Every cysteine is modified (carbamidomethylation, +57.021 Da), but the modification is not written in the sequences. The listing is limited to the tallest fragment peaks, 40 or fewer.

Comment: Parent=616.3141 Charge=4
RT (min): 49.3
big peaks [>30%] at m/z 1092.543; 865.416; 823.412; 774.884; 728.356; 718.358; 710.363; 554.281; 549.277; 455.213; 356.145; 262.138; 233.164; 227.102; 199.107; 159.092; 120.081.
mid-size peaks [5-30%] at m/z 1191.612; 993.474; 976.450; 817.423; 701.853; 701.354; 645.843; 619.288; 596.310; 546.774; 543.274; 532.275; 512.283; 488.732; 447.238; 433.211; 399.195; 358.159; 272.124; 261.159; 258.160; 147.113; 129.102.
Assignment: FLWVDGVPEEVVVQHSELHDK (prob. 0.99)
Modified residues: none
Calculated monoisotopic mass: 2461.2278 Da
Error: -0.2 ppm
Cleavages seen: 16 of 20
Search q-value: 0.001
Source protein: Oxaloacetate decarboxylase alpha subunit (lpg0466, Q5ZYA6)
Protein positions: 499-519
Taxon: Legionella pneumophila
Precursor neutral mass: 2461.227 Da
Cleavage: one end was not made by the enzyme
Residues whose order the peaks leave open: F1-L2, V4-G6, S16-E17
Assignments: 120.08: immonium F, 129.10: y1-H2O, 147.11: y1, 159.09: immonium W, 199.11: PE-CO internal, 227.10: PE internal, 233.16: a2, 261.16: b2, 262.14: y2, 272.12: VDG internal, 356.15: PEE internal, 358.16: EEV internal, 399.20: y3, 433.21: y7++, 447.24: b3, 455.21: VPEE internal, 488.73: y8-NH3++, 512.28: y4, 546.77: y9++, 549.28: y14+++, 554.28: PEEVV internal, 596.31: y10++, 645.84: y11++, 701.35: y12-H2O++, 701.85: y12-NH3++, 710.36: y12++, 718.36: b6, 728.36: y6, 774.88: y13++, 817.42: b7, 823.41: y14++, 865.42: y7, 976.45: y8-NH3, 993.47: y8, 1092.54: y9, 1191.61: y10

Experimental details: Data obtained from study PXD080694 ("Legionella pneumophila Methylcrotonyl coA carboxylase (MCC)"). The study covers Legionella pneumophila subsp. pneumophila and Legionella pneumophila subsp. pneumophila str. Philadelphia 1. Recorded for this sample: strain: Philadelphia 1 (ATCC 33152); extract: StrepXT affinity purification, SDS-PAGE gel band. Proteins were cut into peptides with trypsin. Tandem mass spectra were obtained on Orbitrap Exploris 240.